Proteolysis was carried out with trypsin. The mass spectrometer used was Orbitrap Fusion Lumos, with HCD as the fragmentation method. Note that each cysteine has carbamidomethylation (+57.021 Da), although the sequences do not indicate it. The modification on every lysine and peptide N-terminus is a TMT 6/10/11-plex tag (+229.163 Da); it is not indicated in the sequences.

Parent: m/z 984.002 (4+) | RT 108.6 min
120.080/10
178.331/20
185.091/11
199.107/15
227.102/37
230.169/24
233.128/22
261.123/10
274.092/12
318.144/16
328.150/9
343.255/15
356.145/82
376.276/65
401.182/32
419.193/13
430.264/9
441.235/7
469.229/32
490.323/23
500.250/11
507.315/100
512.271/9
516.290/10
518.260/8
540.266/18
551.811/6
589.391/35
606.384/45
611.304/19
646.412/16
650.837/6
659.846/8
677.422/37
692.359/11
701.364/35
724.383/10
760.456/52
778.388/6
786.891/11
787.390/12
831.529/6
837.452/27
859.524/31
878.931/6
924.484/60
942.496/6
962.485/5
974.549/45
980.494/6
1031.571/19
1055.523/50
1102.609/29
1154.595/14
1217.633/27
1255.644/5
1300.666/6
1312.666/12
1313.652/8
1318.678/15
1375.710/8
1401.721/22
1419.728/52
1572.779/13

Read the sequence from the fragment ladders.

In neutral form, the 4+ precursor at m/z 984.002 has a mass of 3931.979 Da.

Reading from the C-terminal end, the y series starts at water plus a proton (19.018):
y1 376.276: +357.258 = K(+229.16)
y2 507.315: +131.039 = M
y3 606.384: +99.069 = V
y4 677.422: +71.038 = A
y5 837.452: +160.030 = C(+57.02)
y6 924.484: +87.032 = S
y7 1055.523: +131.039 = M
y8 1154.595: +99.072 = V
y9 1255.644: +101.049 = T
y10 1312.666: +57.022 = G
y12 1572.779: +260.113 = a gap that could be L/I + M(+15.99), or P + Y
MH+ - last y ion: 2360.21 = residues left unassigned

Reading from the N-terminal end, the b series starts at a proton (1.007):
b1 343.255: +342.248 = L/I with the terminal +229.16
b2 490.323: +147.068 = F
b3 589.391: +99.068 = V
b4 646.412: +57.021 = G
b5 760.456: +114.044 = N
b6 859.524: +99.068 = V
b7 974.549: +115.025 = D
b8 1031.571: +57.022 = G
b9 1102.609: +71.038 = A
b10 1217.633: +115.024 = D
b11 1318.678: +101.045 = T
b12 1419.728: +101.050 = T

Between the cleavages of b 1419.728 and y 1572.779, by the precursor mass: 941.49 = residues left unassigned

That gives LFVGNVDGADTT<941.49><260.113>GTVMSCAVMK; these steps do not settle the rest. L stands for leucine or isoleucine, which have the same mass.

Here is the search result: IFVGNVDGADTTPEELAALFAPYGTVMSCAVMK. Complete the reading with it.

PEELAALFA accounts for the 941.49 gap (calc. 941.486).
PY accounts for the 260.113 gap (calc. 260.116).
Its calculated mass is 3931.982 Da, and the precursor gives 3931.979.

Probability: 99%
Fragment matches: y1 at 376.276, y2 at 507.315, y3 at 606.384, y4 at 677.422, y5 at 837.452, y6 at 924.484, y7 at 1055.523, y8 at 1154.595, y9 at 1255.644, y10 at 1312.666, y12 at 1572.779, y12(2+) at 786.891, b1 at 343.255, b2 at 490.323, b3 at 589.391, b4 at 646.412, b5 at 760.456, b6 at 859.524, b7 at 974.549, b8 at 1031.571, b9 at 1102.609, b10 at 1217.633, b11 at 1318.678, b12 at 1419.728, b11-H2O at 1300.666, b12-H2O at 1401.721, a6 at 831.529, internal TP at 199.107, internal PE at 227.102, internal PY-CO at 233.128, internal PY at 261.123, internal PYG at 318.144, internal TPE at 328.150, internal PEE at 356.145, internal PYGT at 419.193, internal PEEL at 469.229, internal PYGTV at 518.260, internal PEELA at 540.266, internal PEELAA at 611.304, F immonium at 120.080, intact tag at 230.169, y12(2+) isotope at 787.390